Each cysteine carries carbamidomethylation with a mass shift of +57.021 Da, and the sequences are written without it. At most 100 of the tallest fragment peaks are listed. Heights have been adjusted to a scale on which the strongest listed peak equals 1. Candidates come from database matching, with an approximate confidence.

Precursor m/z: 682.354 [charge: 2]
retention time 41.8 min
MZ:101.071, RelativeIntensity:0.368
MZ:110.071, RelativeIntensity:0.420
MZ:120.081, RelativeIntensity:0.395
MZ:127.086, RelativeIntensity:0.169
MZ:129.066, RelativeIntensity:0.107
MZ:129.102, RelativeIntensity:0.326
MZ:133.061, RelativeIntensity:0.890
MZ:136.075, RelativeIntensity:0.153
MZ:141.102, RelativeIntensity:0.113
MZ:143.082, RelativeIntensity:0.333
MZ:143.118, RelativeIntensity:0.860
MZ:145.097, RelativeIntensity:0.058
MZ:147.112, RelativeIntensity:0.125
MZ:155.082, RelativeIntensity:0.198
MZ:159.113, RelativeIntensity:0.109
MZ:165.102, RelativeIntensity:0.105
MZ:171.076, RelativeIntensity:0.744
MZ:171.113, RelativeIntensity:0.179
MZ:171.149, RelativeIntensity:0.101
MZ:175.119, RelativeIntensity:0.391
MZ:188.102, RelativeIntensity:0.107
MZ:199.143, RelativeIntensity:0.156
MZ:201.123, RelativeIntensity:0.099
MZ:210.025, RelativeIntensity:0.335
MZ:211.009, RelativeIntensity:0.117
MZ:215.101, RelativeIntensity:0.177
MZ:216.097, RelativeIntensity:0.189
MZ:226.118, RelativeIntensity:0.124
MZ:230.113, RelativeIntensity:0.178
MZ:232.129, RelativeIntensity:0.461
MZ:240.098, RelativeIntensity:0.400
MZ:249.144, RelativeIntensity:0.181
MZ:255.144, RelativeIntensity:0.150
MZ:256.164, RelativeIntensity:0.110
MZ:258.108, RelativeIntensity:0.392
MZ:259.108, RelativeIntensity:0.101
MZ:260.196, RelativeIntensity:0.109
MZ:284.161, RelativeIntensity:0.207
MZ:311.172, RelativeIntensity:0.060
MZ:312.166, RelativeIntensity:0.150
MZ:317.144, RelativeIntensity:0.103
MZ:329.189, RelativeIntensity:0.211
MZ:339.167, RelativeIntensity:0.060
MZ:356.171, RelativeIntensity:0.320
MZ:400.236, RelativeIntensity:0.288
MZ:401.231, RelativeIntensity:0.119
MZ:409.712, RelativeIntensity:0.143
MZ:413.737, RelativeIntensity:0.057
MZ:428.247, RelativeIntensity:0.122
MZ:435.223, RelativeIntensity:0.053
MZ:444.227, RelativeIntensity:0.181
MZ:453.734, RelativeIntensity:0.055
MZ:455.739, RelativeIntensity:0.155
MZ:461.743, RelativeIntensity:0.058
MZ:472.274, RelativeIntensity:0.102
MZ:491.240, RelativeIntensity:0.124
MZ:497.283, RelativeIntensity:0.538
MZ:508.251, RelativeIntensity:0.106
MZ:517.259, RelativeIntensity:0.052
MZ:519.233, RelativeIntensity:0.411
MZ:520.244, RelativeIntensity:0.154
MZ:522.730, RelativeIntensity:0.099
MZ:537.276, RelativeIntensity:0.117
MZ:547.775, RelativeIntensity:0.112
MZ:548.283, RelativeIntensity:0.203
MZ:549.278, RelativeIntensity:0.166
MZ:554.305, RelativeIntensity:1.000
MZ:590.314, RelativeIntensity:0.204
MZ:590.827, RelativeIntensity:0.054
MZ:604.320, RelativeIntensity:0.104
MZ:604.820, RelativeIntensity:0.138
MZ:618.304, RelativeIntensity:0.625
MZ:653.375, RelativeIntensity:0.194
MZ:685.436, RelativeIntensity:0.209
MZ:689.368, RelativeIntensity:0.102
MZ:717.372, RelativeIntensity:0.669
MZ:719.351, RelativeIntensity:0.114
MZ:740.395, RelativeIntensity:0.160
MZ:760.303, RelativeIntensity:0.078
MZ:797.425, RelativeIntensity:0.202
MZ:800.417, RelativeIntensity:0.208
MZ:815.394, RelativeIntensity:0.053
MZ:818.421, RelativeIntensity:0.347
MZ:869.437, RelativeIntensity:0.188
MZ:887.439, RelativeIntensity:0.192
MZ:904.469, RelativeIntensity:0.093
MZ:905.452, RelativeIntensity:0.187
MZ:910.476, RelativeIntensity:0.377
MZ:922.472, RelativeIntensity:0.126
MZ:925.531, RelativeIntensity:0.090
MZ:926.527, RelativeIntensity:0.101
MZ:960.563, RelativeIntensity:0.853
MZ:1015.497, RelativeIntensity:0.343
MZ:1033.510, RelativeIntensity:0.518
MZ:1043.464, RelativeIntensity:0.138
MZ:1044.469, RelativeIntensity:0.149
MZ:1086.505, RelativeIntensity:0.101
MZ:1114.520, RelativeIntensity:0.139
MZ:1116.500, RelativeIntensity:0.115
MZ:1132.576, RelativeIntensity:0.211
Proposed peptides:
  FAHYVVTSQVVN: 0.99
Elemental formula: C63H94N16O18
Theoretical neutral mass: 1362.6932 Da
Source protein: Inter-alpha-trypsin inhibitor heavy chain H1 (ITIH1, P19827)
Residues: 66-77
Neutral mass: 1362.693 Da
Termini: one end was not made by the enzyme
Stretches of unproven order: F1-H3
Matched peaks: 133.061 [y1], 232.129 [y2], 356.171 [b3], 519.233 [b4], 618.304 [b5], 717.372 [b6], 818.421 [b7], 409.712 [b7++], 905.452 [b8], 1033.510 [b9], 517.259 [b9++], 1132.576 [b10], 215.101 [y2-NH3], 887.439 [b8-H2O], 444.227 [b8-H2O++], 1015.497 [b9-H2O], 508.251 [b9-H2O++], 491.240 [a4], 317.144 [int TSQ], 101.071 [imm Q], 110.071 [imm H], 120.081 [imm F], 136.075 [imm Y]

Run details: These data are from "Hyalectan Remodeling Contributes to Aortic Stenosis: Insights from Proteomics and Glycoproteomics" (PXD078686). The specimen is from Homo sapiens. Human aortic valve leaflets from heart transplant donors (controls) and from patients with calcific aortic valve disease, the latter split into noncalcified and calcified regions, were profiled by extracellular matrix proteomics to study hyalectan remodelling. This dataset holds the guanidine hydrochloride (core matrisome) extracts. Recorded for this sample: material: aortic valve leaflet; extract: 4 M guanidine hydrochloride extract (core matrisome), deglycosylated. Digestion of the proteins employed trypsin. The instrument in this experiment was Q Exactive HF; ions were fragmented by HCD.